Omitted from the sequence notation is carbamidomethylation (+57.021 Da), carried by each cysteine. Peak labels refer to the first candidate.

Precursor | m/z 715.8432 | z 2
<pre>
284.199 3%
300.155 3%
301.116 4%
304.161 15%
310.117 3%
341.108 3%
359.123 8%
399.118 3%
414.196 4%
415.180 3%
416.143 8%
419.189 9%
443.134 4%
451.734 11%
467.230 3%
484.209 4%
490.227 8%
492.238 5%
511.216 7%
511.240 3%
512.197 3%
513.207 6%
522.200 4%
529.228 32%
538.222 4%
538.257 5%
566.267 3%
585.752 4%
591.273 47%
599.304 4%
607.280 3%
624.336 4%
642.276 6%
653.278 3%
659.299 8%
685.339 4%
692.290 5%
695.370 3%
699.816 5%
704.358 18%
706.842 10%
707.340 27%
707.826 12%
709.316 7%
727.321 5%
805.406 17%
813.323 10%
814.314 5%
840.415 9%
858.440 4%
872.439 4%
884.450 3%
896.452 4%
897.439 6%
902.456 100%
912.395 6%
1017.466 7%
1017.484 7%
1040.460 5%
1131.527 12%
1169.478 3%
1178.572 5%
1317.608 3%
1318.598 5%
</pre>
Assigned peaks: y2 +ER 304.161, y3 +D 419.189, y4 +A 490.227, y5 +T 591.273, y6 +L 704.358, y7 +T 805.406, y8 +P 902.456, y8^2 451.734, y9 +D 1017.484, y10 +N 1131.527, y10^2 566.267, y12^2 +GE 659.299, b3 +LGE 300.155, b4 +N 414.196, b5 +D 529.228, b7 +PT 727.321, b8 +L 840.415, y8-H2O 884.450, b5-H2O 511.216, b5-NH3 512.197, b7-H2O 709.316, parent-H2O^2 706.842, internal GEN 301.116, internal END-H2O 341.108, internal END 359.123, internal GEND 416.143, internal PTLTAD 599.304
Possible sequences:
1) LGENDPTLTADER [99%]
Theoretical neutral mass: 1429.6685 Da
Precursor mass error: +2.3 ppm
Share of listed intensity explained: 65%
Backbone bonds with an ion: 10 of 12
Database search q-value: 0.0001
Precursor neutral mass: 1429.672 Da
Residues the ladder does not order: G2-E3, E12-R13

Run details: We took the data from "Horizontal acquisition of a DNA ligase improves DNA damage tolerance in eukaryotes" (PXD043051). The analysed material came from Adineta vaga. Proteins were subjected to digestion with trypsin. MS used: timsTOF Pro.